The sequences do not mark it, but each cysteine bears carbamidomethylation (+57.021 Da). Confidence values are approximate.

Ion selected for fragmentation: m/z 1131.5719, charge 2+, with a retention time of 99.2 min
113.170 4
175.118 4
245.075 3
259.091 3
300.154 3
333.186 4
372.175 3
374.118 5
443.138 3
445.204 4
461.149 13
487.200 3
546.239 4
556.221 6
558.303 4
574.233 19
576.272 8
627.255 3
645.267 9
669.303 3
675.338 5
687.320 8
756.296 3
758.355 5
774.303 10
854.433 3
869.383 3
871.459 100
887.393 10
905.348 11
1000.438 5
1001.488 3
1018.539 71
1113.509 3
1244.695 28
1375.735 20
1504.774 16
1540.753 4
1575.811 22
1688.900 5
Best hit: ISDEEIAEMLLFPVVNESAR, 99%
PTMs: none; Molecular formula: C99H160N24O34S; Explained intensity: 70%; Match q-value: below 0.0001; Neutral mass: 2261.129 Da; Stretches of unproven order: I1-E5, L10-F12, P13-V14, N16-E17, S18-A19
Peak annotations: y1 = 175.118, y3 = 333.186, y5 = 576.272, y6 = 675.338, y8 = 871.459, y11 = 1244.695, y12 = 1375.735, y13 = 1504.774, y14 = 1575.811, y15 = 1688.900, b5 = 574.233, b6 = 687.320, b7 = 758.355, b8 = 887.393, y4-NH3 = 445.204, y8-NH3 = 854.433, b5-H2O = 556.221, b6-H2O = 669.303, b8-H2O = 869.383, b10-H2O = 1113.509, a5 = 546.239, int(DE) = 245.075, int(EE) = 259.091, int(EEI) = 372.175, int(DEE) = 374.118, int(SDEE) = 461.149, int(DEEI) = 487.200

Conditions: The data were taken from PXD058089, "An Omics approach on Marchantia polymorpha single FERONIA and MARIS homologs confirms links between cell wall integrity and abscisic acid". Species of origin: Marchantia polymorpha. Recorded for this sample: run type: fraction series; material: thallus with rhizoids; pooled conditions: Tak-1, Tak-2, Mpfer-1, Mpmri-1; extract: strong cation exchange fractionation; fraction: SCX fraction 8. Proteolytic enzyme: trypsin. How were the spectra acquired? On Q Exactive Plus, using HCD.